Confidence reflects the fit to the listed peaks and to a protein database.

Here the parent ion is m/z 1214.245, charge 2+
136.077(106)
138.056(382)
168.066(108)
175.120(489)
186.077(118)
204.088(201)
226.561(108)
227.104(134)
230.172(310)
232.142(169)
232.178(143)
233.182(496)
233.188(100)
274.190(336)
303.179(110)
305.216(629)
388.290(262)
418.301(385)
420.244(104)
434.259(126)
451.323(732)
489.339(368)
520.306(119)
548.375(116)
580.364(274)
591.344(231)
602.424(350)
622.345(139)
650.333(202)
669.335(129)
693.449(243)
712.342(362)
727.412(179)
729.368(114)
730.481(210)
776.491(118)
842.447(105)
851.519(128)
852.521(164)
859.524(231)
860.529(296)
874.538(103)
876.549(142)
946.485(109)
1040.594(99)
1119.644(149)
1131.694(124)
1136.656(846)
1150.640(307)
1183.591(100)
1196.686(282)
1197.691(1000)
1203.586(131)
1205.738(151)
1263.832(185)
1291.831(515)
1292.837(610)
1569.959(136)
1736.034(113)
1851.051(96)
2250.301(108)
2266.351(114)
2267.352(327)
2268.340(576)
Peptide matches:
1. [+304.2071]-LALQEK[+304.2071]PSTGTLEK[+304.2071] 0.99
Modified residues: a TMTpro tag on the N-terminus, a TMTpro tag on K6 and a TMTpro tag on K14
Formula: C90[13C]21H190N20[15N]6O32
Monoisotopic mass: 2426.4566 Da
Cleavages seen: 11 of 13
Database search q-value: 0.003
Precursor neutral mass: 2426.475 Da
Residues whose order the peaks leave open: S8-T9, G10-T11
Identified fragments:
136.077(106) "n/a"
138.056(382) "n/a"
168.066(108) "n/a"
175.120(489) "n/a"
186.077(118) "n/a"
204.088(201) "n/a"
226.561(108) "n/a"
227.104(134) "n/a"
230.172(310) "n/a"
232.142(169) "n/a"
232.178(143) "n/a"
233.182(496) "n/a"
233.188(100) "n/a"
274.190(336) "n/a"
303.179(110) "n/a"
305.216(629) "intact tag"
388.290(262) "n/a"
418.301(385) "b1"
420.244(104) "n/a"
434.259(126) "n/a"
451.323(732) "y1"
489.339(368) "b2"
520.306(119) "y7++"
548.375(116) "n/a"
580.364(274) "y2"
591.344(231) "n/a"
602.424(350) "b3"
622.345(139) "n/a"
650.333(202) "n/a"
669.335(129) "n/a"
693.449(243) "y3"
712.342(362) "n/a"
727.412(179) "n/a"
729.368(114) "n/a"
730.481(210) "b4"
776.491(118) "y4-H2O"
842.447(105) "n/a"
851.519(128) "y5"
852.521(164) "n/a"
859.524(231) "b5"
860.529(296) "n/a"
874.538(103) "n/a"
876.549(142) "n/a"
946.485(109) "n/a"
1040.594(99) "n/a"
1119.644(149) "n/a"
1131.694(124) "n/a"
1136.656(846) "y8"
1150.640(307) "n/a"
1183.591(100) "n/a"
1196.686(282) "n/a"
1197.691(1000) "n/a"
1203.586(131) "n/a"
1205.738(151) "precursor-NH3++"
1263.832(185) "a6"
1291.831(515) "b6"
1292.837(610) "b6 isotope"
1569.959(136) "n/a"
1736.034(113) "n/a"
1851.051(96) "n/a"
2250.301(108) "n/a"
2266.351(114) "n/a"
2267.352(327) "n/a"
2268.340(576) "n/a"

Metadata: The sample was prepared from Mus musculus. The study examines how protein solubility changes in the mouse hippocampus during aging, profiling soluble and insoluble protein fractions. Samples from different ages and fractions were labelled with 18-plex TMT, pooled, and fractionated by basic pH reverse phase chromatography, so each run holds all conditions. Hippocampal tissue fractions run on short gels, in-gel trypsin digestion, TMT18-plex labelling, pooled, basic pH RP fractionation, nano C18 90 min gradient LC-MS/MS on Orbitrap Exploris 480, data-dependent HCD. Sample details: run type: fraction series; material: hippocampus; fraction: 12. The protease used was trypsin. Note that the data were acquired on Orbitrap Exploris 480 with HCD fragmentation.